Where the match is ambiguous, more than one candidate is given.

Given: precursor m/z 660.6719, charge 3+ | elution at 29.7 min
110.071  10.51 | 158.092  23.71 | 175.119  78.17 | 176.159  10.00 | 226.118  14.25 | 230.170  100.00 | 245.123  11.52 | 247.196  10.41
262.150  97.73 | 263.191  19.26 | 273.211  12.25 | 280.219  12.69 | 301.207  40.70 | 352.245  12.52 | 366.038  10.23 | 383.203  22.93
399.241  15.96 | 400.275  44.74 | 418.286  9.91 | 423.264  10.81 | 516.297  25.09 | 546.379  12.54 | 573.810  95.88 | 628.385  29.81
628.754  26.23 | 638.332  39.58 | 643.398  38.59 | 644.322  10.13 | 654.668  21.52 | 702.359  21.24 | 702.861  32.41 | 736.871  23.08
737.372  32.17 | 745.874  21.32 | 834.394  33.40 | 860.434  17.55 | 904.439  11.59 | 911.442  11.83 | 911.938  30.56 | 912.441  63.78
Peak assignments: [(158.092, "y1-NH3"), (175.119, "y1"), (230.170, "whole tag"), (245.123, "y2-NH3"), (262.150, "y2"), (423.264, "b5++"), (516.297, "b7++"), (573.810, "b8++"), (638.332, "b9++"), (654.668, "p-H2O+++"), (702.359, "b10++"), (702.861, "b10++ isotope"), (736.871, "b11-H2O++"), (737.372, "b11-H2O++ isotope"), (745.874, "b11++"), (834.394, "y7")]
Interpretation: (tmt)-K(tmt)GSGGGEDEQSVESR - almost certain, 99%
Mods: a TMT 6/10/11-plex tag on the N-terminus and a TMT 6/10/11-plex tag on K1; Formula: C74[13C]8H136N22[15N]2O32; Intensity explained: 57%; Bonds covered: 8 of 14; From protein: G patch domain-containing protein 8 (Gpatch8, A2A6A1); Taxon: Mus musculus; Residues whose order the peaks leave open: K1-G5, G6-E7, V12-E13

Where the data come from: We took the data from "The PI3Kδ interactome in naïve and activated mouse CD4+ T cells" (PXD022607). Organism: Mus musculus. Sample conditions: material: CD4+ T cell blasts; extract: streptavidin affinity purification; mixed: p110δ-AviTag vs control pull-down, unstimulated vs TCR-stimulated. Enzyme: trypsin. These are HCD spectra acquired on Q Exactive Plus.